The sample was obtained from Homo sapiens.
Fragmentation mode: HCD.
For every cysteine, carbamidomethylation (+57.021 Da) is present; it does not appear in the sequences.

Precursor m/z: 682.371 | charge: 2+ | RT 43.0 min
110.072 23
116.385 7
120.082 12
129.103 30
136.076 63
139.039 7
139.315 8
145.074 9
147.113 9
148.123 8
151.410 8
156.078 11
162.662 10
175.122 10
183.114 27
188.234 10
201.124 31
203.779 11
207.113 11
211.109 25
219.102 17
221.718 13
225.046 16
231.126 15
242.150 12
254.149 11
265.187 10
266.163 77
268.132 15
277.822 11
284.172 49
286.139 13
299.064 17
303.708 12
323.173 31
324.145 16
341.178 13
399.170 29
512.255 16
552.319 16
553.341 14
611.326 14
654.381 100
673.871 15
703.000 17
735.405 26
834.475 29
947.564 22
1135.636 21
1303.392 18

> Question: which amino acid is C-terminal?
Lysine, symbol K.

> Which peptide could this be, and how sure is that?
EVGMLVWHKHK
Match probability: 99%

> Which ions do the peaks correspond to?
110.072: immonium H
129.103: y1-H2O
147.113: y1
201.124: a2
211.109: b2-H2O
266.163: y2-H2O
268.132: b3-H2O
284.172: y2
286.139: b3
399.170: b4-H2O
512.255: b5-H2O
611.326: b6-H2O
735.405: y5
834.475: y6
947.564: y7